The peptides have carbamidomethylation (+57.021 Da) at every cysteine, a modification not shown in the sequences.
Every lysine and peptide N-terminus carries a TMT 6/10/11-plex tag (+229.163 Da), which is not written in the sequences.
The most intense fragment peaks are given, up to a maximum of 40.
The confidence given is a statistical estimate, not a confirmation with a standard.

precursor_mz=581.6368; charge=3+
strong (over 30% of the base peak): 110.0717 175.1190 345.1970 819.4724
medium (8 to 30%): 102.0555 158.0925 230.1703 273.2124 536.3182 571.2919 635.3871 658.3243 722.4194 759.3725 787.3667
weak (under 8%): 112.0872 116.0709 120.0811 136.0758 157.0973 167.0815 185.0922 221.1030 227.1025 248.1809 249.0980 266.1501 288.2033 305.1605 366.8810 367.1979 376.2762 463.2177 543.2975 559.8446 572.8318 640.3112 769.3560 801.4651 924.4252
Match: DPESEHPSVTLFR, 0.99
Modified residues: only the fixed ones
Theoretical neutral mass: 1741.8838 Da
Cleavages seen: 9 of 12
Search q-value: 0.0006
Source protein: Aminoacylase-1 (Acy1, Q99JW2)
Organism: Mus musculus
Observed mass: 1741.889 Da
Order taken from the database: P2-E3, T10-F12
Identified fragments:
102.0555 E immonium
110.0717 H immonium
112.0872 R-NH3 immonium
120.0811 F immonium
157.0973 internal PS-CO
158.0925 y1-NH3
167.0815 internal PS-H2O
175.1190 y1
185.0922 internal PS
227.1025 internal PE
230.1703 cleaved tag
305.1605 y2-NH3
345.1970 b1
536.3182 y4
571.2919 b3
635.3871 y5
640.3112 b4-H2O
658.3243 b4
722.4194 y6
759.3725 a5
769.3560 b5-H2O
787.3667 b5
801.4651 y7-H2O
819.4724 y7
924.4252 b6

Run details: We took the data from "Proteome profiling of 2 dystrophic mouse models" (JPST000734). The sample was obtained from Mus musculus. Recorded for this sample: strain: C57BL/6 background; material: tibialis anterior muscle; health: mixed: healthy and Duchenne muscular dystrophy models; multiplexed genotypes: wild type, mdx, mdx52 (3 mice each); fraction: IEF fraction 53. Digestion of the proteins employed trypsin. Note that the data were acquired on Q Exactive with HCD fragmentation.